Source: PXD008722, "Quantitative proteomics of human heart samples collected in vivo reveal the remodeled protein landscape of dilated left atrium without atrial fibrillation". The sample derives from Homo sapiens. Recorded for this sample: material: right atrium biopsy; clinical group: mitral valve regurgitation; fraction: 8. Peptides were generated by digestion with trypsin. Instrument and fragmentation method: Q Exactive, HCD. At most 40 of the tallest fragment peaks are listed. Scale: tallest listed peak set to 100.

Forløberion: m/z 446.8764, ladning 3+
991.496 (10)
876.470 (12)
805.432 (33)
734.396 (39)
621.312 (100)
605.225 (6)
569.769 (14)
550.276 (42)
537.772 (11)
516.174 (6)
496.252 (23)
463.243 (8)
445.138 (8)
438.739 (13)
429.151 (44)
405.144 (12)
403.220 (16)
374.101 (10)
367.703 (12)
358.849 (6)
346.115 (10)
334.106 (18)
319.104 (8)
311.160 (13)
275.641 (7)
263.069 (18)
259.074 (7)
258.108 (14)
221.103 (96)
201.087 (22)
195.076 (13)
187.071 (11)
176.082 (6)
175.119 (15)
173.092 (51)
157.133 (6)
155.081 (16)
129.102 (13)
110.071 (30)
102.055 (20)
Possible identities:
  AEM[Oxidation]DAAIASC[Carbamidomethyl]KR (0.99)
Modifications: oxidation on M3 and carbamidomethylation on C10
Theoretical neutral mass: 1337.6068 Da
Bonds covered: 9 of 11
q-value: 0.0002
Protein's organism: Homo sapiens
Measured neutral mass: 1337.607 Da
Fragment matches: y1 = 175.119; y3 = 463.243; y4 = 550.276; y4^2+ = 275.641; y5 = 621.312; y5^2+ = 311.160; y6 = 734.396; y6^2+ = 367.703; y7 = 805.432; y7^2+ = 403.220; y8 = 876.470; y8^2+ = 438.739; y9 = 991.496; y9^2+ = 496.252; y10^2+ = 569.769; b2 = 201.087; b6 = 605.225; y10-CH4SO^2+ = 537.772; b4-H2O = 445.138; b5-H2O = 516.174; a2 = 173.092; internal DA = 187.071; internal DAA = 258.108; internal M[Oxidation]D = 263.069; internal ASC[Carbamidomethyl] = 319.104; internal M[Oxidation]DA = 334.106; internal M[Oxidation]DAA = 405.144; imm E = 102.055